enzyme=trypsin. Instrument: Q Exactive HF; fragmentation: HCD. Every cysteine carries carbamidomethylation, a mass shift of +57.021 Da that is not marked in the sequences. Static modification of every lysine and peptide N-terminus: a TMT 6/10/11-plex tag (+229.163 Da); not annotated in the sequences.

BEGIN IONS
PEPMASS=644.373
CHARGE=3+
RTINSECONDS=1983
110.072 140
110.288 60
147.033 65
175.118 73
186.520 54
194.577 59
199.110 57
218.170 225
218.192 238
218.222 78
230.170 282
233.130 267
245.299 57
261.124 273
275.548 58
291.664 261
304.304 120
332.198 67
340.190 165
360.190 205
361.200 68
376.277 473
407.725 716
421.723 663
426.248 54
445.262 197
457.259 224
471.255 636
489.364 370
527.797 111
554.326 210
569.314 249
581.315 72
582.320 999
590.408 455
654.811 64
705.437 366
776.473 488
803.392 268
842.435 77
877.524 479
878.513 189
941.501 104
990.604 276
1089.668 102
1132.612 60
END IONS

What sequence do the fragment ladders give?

The neutral mass is 1930.097 Da for the 3+ precursor at m/z 644.373.

y series, reading in from the C-terminus, initial value water plus a proton (19.018):
y1 376.277: +357.259 = K(+229.16)
y2 489.364: +113.087 = L/I
y3 590.408: +101.044 = T
y4 705.437: +115.029 = D
y5 776.473: +71.036 = A
y6 877.524: +101.051 = T
y7 990.604: +113.080 = L/I
y8 1089.668: +99.064 = V
MH+ exceeds the last y ion by 841.44, corresponding to an open gap

The b series is read from the N-terminus and starts from a proton (1.007):
b2 445.262: +444.255 = possibly N + T, or Q + S, after taking off the terminal +229.16
b3 582.320: +137.058 = H
b5 842.435: +260.115 = possibly L/I + M(+15.99), or P + Y
b6 941.501: +99.066 = V

What the steps support is [444.255 Da]H[260.115 Da]VLTADTLK; they leave the rest open. Mass does not tell L from I, so L stands for either.

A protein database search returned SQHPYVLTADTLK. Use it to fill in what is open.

444.255 = [TMT6plex]-SQ (calculated 444.254)
260.115 = PY (calculated 260.116)
Its calculated mass is 1930.093 Da, and the precursor gives 1930.097.

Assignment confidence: 99%
Peak identities: 110.07: immonium H, 230.17: whole tag, 233.13: PY-CO internal, 261.12: PY internal, 291.66: b3 2+, 340.19: b4 2+, 360.19: PYV internal, 376.28: y1, 421.72: b5 2+, 445.26: b2, 471.26: b6 2+, 489.36: y2, 527.80: b7 2+, 554.33: a3, 569.31: b8-H2O 2+, 582.32: b3, 590.41: y3, 705.44: y4, 776.47: y5, 842.44: b5, 877.52: y6, 941.50: b6, 990.60: y7, 1089.67: y8